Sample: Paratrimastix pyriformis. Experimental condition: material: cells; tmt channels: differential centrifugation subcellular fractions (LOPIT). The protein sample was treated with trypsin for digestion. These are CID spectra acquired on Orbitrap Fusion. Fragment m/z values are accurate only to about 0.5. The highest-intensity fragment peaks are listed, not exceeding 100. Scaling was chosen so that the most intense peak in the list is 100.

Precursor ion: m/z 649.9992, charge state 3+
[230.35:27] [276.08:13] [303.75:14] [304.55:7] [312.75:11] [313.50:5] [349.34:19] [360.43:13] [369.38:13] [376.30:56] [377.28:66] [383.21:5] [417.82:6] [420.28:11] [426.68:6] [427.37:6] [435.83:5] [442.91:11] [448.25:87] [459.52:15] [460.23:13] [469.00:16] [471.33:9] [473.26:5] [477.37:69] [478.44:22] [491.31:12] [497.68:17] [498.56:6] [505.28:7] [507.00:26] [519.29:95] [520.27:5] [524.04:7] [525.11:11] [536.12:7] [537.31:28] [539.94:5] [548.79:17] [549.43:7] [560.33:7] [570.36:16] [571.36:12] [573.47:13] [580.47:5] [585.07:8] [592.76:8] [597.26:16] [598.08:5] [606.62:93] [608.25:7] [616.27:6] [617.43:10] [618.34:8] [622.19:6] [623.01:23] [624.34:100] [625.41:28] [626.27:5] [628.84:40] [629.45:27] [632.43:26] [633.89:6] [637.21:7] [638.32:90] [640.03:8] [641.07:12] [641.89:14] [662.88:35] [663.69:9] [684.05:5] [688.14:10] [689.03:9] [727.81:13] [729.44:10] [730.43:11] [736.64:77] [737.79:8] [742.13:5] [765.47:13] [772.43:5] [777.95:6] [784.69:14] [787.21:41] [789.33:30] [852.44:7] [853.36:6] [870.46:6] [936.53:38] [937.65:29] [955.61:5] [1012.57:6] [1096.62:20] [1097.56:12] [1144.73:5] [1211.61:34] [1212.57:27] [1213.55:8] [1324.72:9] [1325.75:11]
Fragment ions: {"376.30": "y1", "477.37": "y2", "624.34": "y3", "312.75": "y3++", "369.38": "y4++", "852.44": "y5", "1012.57": "y6", "507.00": "y6++", "580.47": "y7++", "573.47": "b3", "789.33": "b5", "936.53": "b6", "469.00": "b6++", "1096.62": "b7", "548.79": "b7++", "1211.61": "b8", "606.62": "b8++", "1324.72": "b9", "662.88": "b9++", "736.64": "b10++", "787.21": "b11++", "539.94": "b7-H2O++", "597.26": "b8-H2O++", "777.95": "b11-H2O++", "478.44": "y2 isotope", "625.41": "y3 isotope", "937.65": "b6 isotope", "1097.56": "b7 isotope", "1212.57": "b8 isotope"}
Likeliest peptide: [TMT6plex]-ETLDTFC[Carbamidomethyl]DIM[Oxidation]TK[TMT6plex] (0.99)
Modifications: a TMT 6/10/11-plex tag on the N-terminus, carbamidomethylation on C7, oxidation on M10 and a TMT 6/10/11-plex tag on K12; Formula: C78[13C]8H140N16[15N]2O28S2; Precursor error: +1.2 ppm; Observed mass: 1946.976 Da; Residues whose order the peaks leave open: E1-L3, D4-T5